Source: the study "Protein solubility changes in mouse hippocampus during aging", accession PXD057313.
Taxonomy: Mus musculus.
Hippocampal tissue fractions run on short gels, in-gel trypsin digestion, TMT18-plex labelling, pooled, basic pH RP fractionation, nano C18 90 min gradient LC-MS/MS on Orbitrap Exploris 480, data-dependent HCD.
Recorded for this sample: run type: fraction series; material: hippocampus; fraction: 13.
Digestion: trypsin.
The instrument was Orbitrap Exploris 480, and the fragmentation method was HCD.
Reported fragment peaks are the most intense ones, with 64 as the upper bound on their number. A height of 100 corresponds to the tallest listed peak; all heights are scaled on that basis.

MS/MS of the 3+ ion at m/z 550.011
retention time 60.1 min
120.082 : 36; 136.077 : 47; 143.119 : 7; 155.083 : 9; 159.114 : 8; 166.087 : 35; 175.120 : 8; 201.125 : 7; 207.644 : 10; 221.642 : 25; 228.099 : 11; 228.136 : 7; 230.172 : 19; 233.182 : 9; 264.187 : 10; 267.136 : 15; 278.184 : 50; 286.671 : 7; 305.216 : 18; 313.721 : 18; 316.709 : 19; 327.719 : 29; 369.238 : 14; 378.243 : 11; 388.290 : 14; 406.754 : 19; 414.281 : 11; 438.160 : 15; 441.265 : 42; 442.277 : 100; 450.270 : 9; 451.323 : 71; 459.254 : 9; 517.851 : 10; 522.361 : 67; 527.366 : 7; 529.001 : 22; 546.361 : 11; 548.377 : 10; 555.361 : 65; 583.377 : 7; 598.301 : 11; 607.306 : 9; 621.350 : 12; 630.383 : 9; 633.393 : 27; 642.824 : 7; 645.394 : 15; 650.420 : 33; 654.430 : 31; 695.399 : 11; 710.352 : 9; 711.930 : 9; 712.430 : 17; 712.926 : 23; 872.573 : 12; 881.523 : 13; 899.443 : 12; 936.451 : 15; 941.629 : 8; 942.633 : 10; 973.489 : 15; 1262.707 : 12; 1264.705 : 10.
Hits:
- (tmtpro)-HLVTGSVQAK(tmtpro), 0.99
Modified residues: a TMTpro tag on the N-terminus and a TMTpro tag on K10 | Chemical formula: C61[13C]14H128N16[15N]4O20 | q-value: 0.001 | From protein: Protein N-lysine methyltransferase METTL21D (Vcpkmt, Q8C436) | Protein positions: 113-122 | Measured neutral mass: 1647.011 Da | Order not shown by the fragments: none
Matched peaks:
201.125	VT internal
221.642	b1(2+)
228.136	VQ internal
278.184	b2(2+)
305.216	cleaved tag
327.719	b3(2+)
369.238	b4-H2O(2+)
378.243	b4(2+)
406.754	b5(2+)
414.281	a1
441.265	b6-H2O(2+)
442.277	b1
450.270	b6(2+)
451.323	y1
522.361	y2
527.366	a2
555.361	b2
633.393	y3-NH3
650.420	y3
654.430	b3
881.523	b6-H2O